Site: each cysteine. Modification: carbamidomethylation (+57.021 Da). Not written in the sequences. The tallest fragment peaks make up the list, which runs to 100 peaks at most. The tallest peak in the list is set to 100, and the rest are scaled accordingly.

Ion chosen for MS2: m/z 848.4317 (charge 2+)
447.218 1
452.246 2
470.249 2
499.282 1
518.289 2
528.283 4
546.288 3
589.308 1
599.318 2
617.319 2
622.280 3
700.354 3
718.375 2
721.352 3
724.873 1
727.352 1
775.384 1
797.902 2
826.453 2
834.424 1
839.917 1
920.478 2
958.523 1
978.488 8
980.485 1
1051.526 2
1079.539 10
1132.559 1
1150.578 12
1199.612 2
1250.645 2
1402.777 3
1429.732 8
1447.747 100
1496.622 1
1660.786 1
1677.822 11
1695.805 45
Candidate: TFPTVATGSIVGMESAK (near certain, 99%)
Matched intensity: 67%
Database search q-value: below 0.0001
Organism: Periconia digitata
Measured neutral mass: 1694.849 Da
Peak identities:
447.218 b4
528.283 b5-H2O
546.288 b5
599.318 b6-H2O
617.319 b6
622.280 y6
700.354 b7-H2O
718.375 b7
721.352 y7
775.384 b8
797.902 y16²⁺
834.424 y8
839.917 parent-NH3²⁺
978.488 y10
1079.539 y11
1132.559 y12-H2O
1150.578 y12
1429.732 y15-H2O
1447.747 y15

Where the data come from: The sample was prepared from Periconia digitata. Recorded for this sample: strain: Y3 (CNCM I-4278); material: mycelium. Protease: trypsin. The mass spectrometer used for acquisition was timsTOF Pro.